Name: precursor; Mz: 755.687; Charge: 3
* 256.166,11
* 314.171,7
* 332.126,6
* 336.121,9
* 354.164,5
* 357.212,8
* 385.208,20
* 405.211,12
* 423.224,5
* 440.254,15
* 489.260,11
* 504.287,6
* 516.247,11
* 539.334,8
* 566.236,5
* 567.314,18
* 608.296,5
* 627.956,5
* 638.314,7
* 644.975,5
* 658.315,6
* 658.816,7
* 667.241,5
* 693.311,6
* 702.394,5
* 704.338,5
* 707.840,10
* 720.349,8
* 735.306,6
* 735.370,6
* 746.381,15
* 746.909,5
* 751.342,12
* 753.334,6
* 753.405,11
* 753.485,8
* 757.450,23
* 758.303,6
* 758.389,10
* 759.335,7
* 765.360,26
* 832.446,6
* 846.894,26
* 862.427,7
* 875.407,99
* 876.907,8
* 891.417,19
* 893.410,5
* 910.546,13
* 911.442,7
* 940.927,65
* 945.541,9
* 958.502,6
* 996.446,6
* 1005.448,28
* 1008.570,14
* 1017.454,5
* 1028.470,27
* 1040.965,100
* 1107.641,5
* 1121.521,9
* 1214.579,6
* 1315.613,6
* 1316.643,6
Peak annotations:
720.35 → y6
891.42 → y8 +GN
1028.47 → y9 +H
1214.58 → y11 +SV
1315.61 → y12 +T
658.32 → y12^2
707.84 → y13^2 +V
765.36 → y14^2 +D
846.89 → y15^2 +Y
875.41 → y16^2 +G
940.93 → y17^2 +M
1005.45 → y18^2 +E
1040.97 → y19^2 +A
256.17 → b3 +ALA
385.21 → b4 +E
516.25 → b5 +M
996.45 → y18-18^2
357.21 → a4
314.17 → internal LAE
332.13 → internal AEM
336.12 → internal GYD
658.82 → y12^2 isotope
Putative IDs: {"ALAEMGYDVTSVHGNLTESDR": "99%"}
Formula: C94H149N27O36S
Bond coverage: 12 of 20
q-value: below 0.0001
Observed mass: 2264.039 Da
Order not fixed by the main ion series: A1-L2, S11-V12, G14-N15, L16-R21

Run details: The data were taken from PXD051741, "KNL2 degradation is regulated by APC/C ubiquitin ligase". The sample was taken from Arabidopsis thaliana. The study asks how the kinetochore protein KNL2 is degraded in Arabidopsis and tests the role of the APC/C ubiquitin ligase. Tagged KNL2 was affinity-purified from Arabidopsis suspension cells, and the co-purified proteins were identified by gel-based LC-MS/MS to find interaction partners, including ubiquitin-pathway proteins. The sample: extract: IgG bead affinity purification, in-gel tryptic digest. Enzymatic digestion was performed using trypsin. The data come from maXis.